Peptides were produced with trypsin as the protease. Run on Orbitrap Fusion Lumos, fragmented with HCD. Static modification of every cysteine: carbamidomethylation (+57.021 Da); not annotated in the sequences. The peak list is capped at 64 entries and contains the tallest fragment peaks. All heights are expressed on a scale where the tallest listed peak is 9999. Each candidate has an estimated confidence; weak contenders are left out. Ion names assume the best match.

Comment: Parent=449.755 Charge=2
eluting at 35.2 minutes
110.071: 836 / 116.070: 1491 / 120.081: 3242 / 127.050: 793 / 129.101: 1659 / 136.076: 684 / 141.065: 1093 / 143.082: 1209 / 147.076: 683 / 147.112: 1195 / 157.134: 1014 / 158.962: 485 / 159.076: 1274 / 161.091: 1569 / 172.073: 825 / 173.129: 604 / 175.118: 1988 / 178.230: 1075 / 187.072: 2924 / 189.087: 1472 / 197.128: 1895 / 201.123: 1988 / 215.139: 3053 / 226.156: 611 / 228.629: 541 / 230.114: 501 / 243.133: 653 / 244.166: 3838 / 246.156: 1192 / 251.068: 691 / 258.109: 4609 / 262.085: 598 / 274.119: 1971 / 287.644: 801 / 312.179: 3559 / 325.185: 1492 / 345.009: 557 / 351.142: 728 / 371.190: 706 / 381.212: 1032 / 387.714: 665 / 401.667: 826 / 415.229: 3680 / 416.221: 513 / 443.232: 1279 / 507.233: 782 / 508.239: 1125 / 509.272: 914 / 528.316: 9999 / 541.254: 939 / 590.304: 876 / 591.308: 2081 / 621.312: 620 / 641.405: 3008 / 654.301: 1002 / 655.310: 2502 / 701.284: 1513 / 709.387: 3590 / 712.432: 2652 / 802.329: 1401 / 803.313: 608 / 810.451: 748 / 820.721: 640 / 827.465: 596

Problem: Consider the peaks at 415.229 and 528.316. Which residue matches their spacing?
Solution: Between the peaks lies a gap of 113.087, matching leucine or isoleucine (L/I), for which the residue mass is 113.084.

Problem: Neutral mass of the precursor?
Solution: Multiplying (m/z − 1.00728) by 2 gives a neutral mass of 897.495 Da.

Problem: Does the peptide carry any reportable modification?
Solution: No modification to report.

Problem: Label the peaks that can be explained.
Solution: 147.112 -> y1; 244.166 -> y2; 415.229 -> y4; 528.316 -> y5; 641.405 -> y6; 712.432 -> y7; 827.465 -> y8; 187.072 -> b2; 258.109 -> b3; 371.190 -> b4; 129.101 -> y1-18; 226.156 -> y2-18; 810.451 -> y8-17; 159.076 -> a2; 230.114 -> a3

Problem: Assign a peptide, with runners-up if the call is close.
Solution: ADAILGNPK (prob. 99%)

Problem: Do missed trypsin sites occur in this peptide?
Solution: Count: 0.

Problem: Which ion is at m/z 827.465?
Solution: The signal at m/z 827.465 corresponds to y8, namely the last 8 residues (DAILGNPK), charge 1+.

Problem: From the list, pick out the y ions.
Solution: y1, y2, y4, y5, y6, y7 and y8.